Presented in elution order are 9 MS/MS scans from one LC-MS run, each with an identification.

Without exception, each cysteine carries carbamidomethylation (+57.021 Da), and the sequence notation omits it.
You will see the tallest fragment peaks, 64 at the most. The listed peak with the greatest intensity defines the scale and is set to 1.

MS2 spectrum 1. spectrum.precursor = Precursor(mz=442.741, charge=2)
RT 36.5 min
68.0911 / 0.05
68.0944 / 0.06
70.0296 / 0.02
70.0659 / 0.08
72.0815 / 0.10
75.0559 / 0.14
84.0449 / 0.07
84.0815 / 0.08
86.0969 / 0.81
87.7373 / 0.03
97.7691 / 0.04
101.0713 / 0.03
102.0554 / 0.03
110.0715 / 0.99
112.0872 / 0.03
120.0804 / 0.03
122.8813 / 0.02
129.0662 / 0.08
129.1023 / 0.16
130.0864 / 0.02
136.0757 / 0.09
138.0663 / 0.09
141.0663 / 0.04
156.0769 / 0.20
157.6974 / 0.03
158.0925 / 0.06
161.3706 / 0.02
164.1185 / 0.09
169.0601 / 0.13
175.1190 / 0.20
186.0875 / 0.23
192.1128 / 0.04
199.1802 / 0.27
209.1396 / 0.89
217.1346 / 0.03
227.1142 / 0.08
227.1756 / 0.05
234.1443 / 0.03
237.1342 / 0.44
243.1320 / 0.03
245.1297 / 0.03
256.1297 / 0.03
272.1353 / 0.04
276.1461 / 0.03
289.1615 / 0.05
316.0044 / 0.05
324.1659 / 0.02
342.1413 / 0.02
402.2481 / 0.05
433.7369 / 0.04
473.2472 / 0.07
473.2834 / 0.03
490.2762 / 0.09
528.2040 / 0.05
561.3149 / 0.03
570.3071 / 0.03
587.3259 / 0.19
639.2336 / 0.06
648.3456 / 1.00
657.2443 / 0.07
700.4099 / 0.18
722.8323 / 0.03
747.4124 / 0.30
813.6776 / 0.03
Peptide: HVSAPFAR (0.98)
Intensity explained: 53%
Bond coverage: 5 of 7
Neutral mass: 883.467 Da
Ion assignments: immonium P (70.0659), immonium V (72.0815), immonium H (110.0715), immonium R-NH3 (112.0872), immonium F (120.0804), y1-NH3 (158.0925), y1 (175.1190), a2 (209.1396), int. PF-CO (217.1346), b2 (237.1342), int. PF (245.1297), int. SAP (256.1297), b3 (324.1659), prec-H2O^2 (433.7369), y4-NH3 (473.2472), y4 (490.2762), y5 (561.3149), y6 (648.3456), y7 (747.4124)

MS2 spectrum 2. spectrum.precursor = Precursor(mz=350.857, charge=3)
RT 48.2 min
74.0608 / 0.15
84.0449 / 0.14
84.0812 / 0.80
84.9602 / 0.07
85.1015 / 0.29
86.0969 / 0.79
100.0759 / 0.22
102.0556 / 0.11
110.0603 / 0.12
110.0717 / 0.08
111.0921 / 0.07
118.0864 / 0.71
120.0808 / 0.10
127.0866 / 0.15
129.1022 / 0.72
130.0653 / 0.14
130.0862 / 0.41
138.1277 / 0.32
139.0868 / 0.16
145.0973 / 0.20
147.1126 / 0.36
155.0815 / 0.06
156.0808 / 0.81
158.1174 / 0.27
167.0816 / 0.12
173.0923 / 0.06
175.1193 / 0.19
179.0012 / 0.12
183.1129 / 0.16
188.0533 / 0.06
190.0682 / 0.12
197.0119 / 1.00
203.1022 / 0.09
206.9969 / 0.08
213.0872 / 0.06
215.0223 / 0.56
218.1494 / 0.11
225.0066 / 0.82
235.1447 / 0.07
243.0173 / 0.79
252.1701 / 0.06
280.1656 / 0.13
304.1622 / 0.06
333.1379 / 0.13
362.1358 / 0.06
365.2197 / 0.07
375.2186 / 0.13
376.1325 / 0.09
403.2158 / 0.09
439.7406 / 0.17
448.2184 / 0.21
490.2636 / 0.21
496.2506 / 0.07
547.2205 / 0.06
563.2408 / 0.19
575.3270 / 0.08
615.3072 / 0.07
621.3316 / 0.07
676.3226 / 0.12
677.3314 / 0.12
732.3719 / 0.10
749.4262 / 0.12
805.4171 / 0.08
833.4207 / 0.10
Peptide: ATELRDFAK (0.98)
Intensity explained: 36%
Bond coverage: 6 of 8
Neutral mass: 1049.549 Da
Ion assignments: y1^2 (74.0608), immonium E-H2O (84.0449), immonium K-NH3 (84.0812), immonium L/I (86.0969), immonium E (102.0556), immonium F (120.0808), y1-H2O (129.1022), y1-NH3 (130.0862), a2 (145.0973), y1 (147.1126), b2-H2O (155.0815), b2 (173.0923), y3^2 (183.1129), y2 (218.1494), y3 (365.2197), y6^2 (375.2186), y7^2 (439.7406), y8^2 (490.2636), y6 (749.4262), a7 (805.4171), b7 (833.4207)

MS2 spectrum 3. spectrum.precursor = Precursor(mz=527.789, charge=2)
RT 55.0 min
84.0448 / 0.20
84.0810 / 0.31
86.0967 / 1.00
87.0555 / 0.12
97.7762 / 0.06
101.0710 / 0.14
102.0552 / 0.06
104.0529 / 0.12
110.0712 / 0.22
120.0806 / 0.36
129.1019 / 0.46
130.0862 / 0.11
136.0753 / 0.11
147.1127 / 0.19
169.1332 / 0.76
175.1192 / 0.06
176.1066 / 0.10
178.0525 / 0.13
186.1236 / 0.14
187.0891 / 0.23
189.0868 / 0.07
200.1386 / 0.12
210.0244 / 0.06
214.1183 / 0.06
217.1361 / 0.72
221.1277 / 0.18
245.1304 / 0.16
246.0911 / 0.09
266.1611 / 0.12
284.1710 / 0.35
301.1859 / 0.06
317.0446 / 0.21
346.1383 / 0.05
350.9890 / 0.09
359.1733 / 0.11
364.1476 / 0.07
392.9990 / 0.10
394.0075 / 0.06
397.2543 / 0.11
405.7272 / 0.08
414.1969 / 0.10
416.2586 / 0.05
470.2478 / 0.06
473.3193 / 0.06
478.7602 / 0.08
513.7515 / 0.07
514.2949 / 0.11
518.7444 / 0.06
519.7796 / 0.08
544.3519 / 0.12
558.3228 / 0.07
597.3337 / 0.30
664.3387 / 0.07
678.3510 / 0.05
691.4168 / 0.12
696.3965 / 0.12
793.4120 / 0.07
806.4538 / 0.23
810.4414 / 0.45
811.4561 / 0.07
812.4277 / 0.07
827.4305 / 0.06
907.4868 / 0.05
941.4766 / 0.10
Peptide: LMNVAEIHK (0.99)
Intensity explained: 57%
Bond coverage: 7 of 8
Neutral mass: 1053.563 Da
Ion assignments: immonium E-H2O (84.0448), immonium K-NH3 (84.0810), immonium L/I (86.0967), immonium N (87.0555), immonium E (102.0552), immonium M (104.0529), immonium H (110.0712), y1-H2O (129.1019), y1-NH3 (130.0862), y1 (147.1127), int. NV-CO (186.1236), int. NV (214.1183), a2 (217.1361), b2 (245.1304), int. MN (246.0911), y2-H2O (266.1611), y2 (284.1710), b3 (359.1733), y3 (397.2543), y7^2 (405.7272), int. NVAE (414.1969), y5 (597.3337), y6 (696.3965), y7-NH3 (793.4120), y7 (810.4414), y8 (941.4766)

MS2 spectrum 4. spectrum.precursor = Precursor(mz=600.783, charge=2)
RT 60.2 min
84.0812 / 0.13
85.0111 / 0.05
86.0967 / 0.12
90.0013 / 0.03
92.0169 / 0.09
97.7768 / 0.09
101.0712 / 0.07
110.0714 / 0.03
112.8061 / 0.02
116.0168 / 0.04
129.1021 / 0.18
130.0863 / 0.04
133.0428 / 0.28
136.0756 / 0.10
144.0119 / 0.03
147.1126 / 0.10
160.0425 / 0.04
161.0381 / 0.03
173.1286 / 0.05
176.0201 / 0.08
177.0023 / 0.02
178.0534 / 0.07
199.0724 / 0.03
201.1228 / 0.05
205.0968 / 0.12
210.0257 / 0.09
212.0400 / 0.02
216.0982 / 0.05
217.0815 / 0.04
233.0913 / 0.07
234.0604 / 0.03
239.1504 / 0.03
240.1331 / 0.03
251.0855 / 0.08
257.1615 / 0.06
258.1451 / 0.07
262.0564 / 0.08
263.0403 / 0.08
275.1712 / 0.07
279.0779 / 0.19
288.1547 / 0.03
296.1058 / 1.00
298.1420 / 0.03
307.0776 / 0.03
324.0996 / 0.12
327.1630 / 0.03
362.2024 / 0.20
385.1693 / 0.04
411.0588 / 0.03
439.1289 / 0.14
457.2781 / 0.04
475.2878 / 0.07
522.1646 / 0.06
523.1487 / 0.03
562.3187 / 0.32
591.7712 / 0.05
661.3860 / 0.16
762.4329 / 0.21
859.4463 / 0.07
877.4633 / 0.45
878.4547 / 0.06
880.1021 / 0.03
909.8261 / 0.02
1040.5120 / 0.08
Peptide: CYDTVSLSQK (0.99)
Intensity explained: 72%
Bond coverage: 9 of 9
Neutral mass: 1199.551 Da
Ion assignments: immonium K-NH3 (84.0812), immonium L/I (86.0967), immonium Q (101.0712), y1-H2O (129.1021), y1-NH3 (130.0863), a1 (133.0428), immonium Y (136.0756), y1 (147.1126), int. TV-CO (173.1286), int. DT-H2O (199.0724), int. TV (201.1228), int. SQ (216.0982), int. DT (217.0815), y2-H2O (257.1615), y2-NH3 (258.1451), y2 (275.1712), int. TVS (288.1547), a2 (296.1058), b2 (324.0996), y3 (362.2024), b3 (439.1289), y4-H2O (457.2781), y4 (475.2878), b4-H2O (522.1646), y5 (562.3187), prec-H2O^2 (591.7712), y6 (661.3860), y7 (762.4329), y8-H2O (859.4463), y8 (877.4633), y9 (1040.5120)

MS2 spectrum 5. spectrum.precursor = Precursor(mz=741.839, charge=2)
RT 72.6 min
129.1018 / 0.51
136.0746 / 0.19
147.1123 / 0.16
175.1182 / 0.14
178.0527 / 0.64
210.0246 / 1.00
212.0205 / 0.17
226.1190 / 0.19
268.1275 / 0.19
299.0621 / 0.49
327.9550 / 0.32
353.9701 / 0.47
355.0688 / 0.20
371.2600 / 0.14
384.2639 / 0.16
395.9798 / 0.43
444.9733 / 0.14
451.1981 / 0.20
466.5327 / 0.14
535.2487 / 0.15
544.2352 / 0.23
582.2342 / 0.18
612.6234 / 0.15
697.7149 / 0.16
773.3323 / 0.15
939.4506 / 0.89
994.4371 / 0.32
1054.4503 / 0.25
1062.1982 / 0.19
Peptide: DANKDPFLMSGCK (0.90)
Intensity explained: 28%
Bond coverage: 5 of 12
Neutral mass: 1481.663 Da
Ion assignments: y1-H2O (129.1018), y1 (147.1123), y4 (451.1981), b5 (544.2352), y5 (582.2342), y8 (939.4506), y9 (1054.4503)

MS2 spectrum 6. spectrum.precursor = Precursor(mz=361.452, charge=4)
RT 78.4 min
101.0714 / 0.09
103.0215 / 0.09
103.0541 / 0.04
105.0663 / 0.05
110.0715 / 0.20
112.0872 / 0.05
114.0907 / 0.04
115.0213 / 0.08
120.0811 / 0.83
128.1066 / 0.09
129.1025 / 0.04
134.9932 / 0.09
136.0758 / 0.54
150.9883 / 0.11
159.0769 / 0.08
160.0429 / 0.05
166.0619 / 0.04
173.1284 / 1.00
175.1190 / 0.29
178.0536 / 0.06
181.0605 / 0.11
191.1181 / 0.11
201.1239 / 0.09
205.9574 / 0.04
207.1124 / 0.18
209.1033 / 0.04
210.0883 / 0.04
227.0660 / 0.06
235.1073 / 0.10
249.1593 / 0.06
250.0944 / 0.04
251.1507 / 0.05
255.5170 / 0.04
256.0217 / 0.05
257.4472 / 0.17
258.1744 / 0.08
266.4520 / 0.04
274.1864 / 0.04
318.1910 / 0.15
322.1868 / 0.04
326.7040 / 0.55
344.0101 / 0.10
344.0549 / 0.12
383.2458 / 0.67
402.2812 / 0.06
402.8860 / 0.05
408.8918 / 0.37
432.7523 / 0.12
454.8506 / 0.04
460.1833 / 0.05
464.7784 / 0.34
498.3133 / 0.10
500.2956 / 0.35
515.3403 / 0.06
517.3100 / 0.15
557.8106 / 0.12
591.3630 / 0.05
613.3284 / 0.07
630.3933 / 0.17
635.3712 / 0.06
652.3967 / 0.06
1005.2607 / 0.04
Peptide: SIQDAYIHAIRR (0.99)
Intensity explained: 58%
Bond coverage: 8 of 11
Neutral mass: 1441.779 Da
Ion assignments: immonium Q (101.0714), immonium H (110.0715), immonium R-NH3 (112.0872), immonium Y (136.0758), a2 (173.1284), y1 (175.1190), b2 (201.1239), int. AY-CO (207.1124), int. HA (209.1033), int. AY (235.1073), int. IH (251.1507), y4^2 (258.1744), y5-NH3^2 (318.1910), int. IHA (322.1868), y5^2 (326.7040), y6^2 (383.2458), y7^2 (464.7784), y4-NH3 (498.3133), y8^2 (500.2956), y4 (515.3403), y9^2 (557.8106), y10-NH3^2 (613.3284), y5-NH3 (635.3712), y5 (652.3967)

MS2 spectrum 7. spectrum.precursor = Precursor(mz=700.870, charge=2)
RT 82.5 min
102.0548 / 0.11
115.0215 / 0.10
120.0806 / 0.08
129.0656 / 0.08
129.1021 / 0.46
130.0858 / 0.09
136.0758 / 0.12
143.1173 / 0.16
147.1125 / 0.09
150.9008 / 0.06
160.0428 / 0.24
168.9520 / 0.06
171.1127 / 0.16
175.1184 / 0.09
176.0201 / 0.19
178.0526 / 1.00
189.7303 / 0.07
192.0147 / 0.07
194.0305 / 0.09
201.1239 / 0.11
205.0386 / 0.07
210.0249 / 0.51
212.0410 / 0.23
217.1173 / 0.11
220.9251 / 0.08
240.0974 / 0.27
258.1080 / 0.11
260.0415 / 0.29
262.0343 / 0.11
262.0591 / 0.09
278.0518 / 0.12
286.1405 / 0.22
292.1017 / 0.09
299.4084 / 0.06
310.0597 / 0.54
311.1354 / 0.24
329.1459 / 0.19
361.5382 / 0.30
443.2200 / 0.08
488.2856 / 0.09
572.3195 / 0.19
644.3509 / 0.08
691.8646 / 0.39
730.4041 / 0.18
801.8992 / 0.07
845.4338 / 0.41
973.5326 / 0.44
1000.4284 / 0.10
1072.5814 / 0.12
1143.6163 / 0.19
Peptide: EQAVKDLEEIAR (0.99)
Intensity explained: 32%
Bond coverage: 7 of 11
Neutral mass: 1399.725 Da
Ion assignments: a1 (102.0548), y1 (175.1184), b2-H2O (240.0974), b2 (258.1080), b3-H2O (311.1354), b3 (329.1459), y4 (488.2856), y10^2 (572.3195), prec-H2O^2 (691.8646), y6 (730.4041), y7 (845.4338), y8 (973.5326), y9 (1072.5814), y10 (1143.6163)

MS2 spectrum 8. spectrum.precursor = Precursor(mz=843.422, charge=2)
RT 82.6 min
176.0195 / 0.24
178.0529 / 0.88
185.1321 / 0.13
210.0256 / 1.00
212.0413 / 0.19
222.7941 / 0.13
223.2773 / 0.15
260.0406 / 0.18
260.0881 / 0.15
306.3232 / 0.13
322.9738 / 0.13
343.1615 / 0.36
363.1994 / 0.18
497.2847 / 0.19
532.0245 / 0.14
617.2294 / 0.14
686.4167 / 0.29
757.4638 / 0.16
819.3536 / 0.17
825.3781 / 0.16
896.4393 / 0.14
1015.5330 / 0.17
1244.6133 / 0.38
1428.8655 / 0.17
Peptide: VGGEVNDEEAPLITSR (0.90)
Intensity explained: 26%
Bond coverage: 6 of 15
Neutral mass: 1684.829 Da
Ion assignments: b4 (343.1615), y3 (363.1994), y6 (686.4167), y7 (757.4638), y9 (1015.5330), y11 (1244.6133)

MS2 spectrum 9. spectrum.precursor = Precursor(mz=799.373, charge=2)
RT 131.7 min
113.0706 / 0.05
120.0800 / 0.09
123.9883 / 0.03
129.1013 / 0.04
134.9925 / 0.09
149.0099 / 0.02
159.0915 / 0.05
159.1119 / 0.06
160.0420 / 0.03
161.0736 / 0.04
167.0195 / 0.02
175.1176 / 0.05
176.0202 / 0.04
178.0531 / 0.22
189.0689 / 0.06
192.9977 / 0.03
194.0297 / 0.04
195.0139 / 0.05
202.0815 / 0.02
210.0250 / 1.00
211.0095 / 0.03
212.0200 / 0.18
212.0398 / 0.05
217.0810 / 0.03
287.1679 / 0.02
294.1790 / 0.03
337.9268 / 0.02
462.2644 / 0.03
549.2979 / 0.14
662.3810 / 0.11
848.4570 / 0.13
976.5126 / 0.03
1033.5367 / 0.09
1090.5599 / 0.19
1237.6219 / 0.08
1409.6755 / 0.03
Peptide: GMGDFGGQWLSSVTR (0.99)
Intensity explained: 35%
Bond coverage: 10 of 14
Neutral mass: 1596.731 Da
Ion assignments: immonium F (120.0800), immonium W (159.0915), a2 (161.0736), y1 (175.1176), b2 (189.0689), y4 (462.2644), y5 (549.2979), y6 (662.3810), y7 (848.4570), y8 (976.5126), y9 (1033.5367), y10 (1090.5599), y11 (1237.6219), y13 (1409.6755)

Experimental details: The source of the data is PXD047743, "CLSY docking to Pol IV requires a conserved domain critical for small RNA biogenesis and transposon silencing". Organism: Arabidopsis thaliana. Immunoprecipitation and mass spectrometry of Pol IV complexes from Arabidopsis flowers. NRPD1-3xFLAG variants (wild type, CYC to AAA, YPMF to AAAA) were expressed in nrpd1-3 mutants to test association with CLSY proteins. Non-transgenic wild type controls were used for CLSY IPs. Flower tissue immunoprecipitation, methanol/ammonium acetate precipitation, reduction, alkylation, trypsin digestion; Easy-nanoLC-1000 coupled to Q-Exactive Plus, data-dependent acquisition, 160 min gradient. Conditions of this sample: material: flowers, immunoprecipitated. The digest was prepared with trypsin.